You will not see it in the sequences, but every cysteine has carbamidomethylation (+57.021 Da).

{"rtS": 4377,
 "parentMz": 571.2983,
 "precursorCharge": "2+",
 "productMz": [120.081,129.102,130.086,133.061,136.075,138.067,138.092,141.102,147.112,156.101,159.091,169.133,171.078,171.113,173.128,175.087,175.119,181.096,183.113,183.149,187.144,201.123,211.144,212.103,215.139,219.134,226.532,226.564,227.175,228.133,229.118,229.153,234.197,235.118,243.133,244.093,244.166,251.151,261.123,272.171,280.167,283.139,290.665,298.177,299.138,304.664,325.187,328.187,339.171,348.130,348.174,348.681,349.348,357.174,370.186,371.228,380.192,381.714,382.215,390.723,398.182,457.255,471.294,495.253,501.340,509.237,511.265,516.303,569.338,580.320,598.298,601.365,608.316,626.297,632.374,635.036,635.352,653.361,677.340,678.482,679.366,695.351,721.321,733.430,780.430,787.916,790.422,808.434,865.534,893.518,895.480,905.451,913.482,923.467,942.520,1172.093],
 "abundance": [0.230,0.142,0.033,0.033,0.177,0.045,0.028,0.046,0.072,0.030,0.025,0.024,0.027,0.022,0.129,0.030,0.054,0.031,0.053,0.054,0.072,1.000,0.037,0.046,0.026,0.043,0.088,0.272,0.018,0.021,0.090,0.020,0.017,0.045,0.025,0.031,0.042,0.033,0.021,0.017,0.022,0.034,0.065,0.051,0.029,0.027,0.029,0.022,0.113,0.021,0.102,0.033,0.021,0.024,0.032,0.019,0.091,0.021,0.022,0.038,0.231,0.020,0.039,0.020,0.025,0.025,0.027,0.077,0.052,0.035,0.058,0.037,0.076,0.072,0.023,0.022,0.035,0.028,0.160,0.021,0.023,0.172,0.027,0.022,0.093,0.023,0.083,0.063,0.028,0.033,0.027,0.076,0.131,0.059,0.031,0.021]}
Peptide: DLPYHPLSIS
Estimated probability: 0.45
Observed mass: 1140.582 Da
Fragment assignments:
219.13	y2
516.30	y5
653.36	y6
913.48	y8
229.12	b2
626.30	b5
923.47	b8
635.35	y6-H2O
895.48	y8-H2O
905.45	b8-H2O
201.12	a2
298.18	a3
598.30	a5
398.18	int PYH
511.27	int LPYH
608.32	int PYHPL
695.35	int PYHPLS
136.08	immonium Y

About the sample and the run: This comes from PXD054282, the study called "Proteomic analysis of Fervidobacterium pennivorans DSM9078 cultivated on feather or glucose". The analysed material came from Fervidobacterium pennivorans DSM 9078. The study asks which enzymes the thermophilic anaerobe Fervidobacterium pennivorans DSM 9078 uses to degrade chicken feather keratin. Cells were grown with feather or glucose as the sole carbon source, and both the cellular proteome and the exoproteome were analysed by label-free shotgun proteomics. The sample: strain: DSM 9078; genome: CP003260. Proteins were proteolysed with trypsin. Instrument: Orbitrap Exploris 480.